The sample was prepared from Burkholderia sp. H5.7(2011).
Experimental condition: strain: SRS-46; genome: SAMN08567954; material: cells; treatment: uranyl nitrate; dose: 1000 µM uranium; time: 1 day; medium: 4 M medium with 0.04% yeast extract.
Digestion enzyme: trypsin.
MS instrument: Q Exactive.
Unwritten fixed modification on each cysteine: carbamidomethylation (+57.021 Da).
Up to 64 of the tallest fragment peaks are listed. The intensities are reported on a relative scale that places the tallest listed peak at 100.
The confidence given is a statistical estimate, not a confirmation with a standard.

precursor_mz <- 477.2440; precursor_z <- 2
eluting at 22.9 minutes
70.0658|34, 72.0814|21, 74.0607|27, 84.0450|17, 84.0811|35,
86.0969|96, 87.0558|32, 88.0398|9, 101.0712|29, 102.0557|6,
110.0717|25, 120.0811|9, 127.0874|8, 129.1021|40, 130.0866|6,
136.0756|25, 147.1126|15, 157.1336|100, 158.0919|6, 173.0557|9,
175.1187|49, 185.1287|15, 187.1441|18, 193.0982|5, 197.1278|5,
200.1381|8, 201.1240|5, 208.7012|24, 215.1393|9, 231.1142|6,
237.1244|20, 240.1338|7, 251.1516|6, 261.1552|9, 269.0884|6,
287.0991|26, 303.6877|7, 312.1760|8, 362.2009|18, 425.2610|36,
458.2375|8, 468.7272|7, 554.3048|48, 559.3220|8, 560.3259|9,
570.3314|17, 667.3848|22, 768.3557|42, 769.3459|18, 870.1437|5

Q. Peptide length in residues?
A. 8 residues long.

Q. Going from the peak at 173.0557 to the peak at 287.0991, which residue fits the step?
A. The residue matching the gap of 114.0434 is asparagine (N), residue mass 114.0429.

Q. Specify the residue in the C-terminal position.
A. It is arginine (R).

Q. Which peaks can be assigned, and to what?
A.
| m/z | ion |
|---|---|
| 84.0450 | Imm-E-H2O |
| 86.0969 | Imm-L/I |
| 87.0558 | Imm-N |
| 88.0398 | a_1 |
| 102.0557 | Imm-E |
| 110.0717 | Imm-H |
| 158.0919 | y_1-NH3 |
| 173.0557 | b_2 |
| 175.1187 | y_1 |
| 269.0884 | b_3-H2O |
| 287.0991 | b_3 |
| 312.1760 | y_2 |
| 425.2610 | y_3 |
| 468.7272 | parent-NH3++ |
| 554.3048 | y_4 |
| 667.3848 | y_5 |

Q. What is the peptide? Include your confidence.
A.
#1 DGNLELHR (99%)

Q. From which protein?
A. Hsp70 family protein (DPR02_06280, A0AAQ0FF61, Burkholderia cepacia), residues 240 to 247; number of other genes with the same peptide: 21.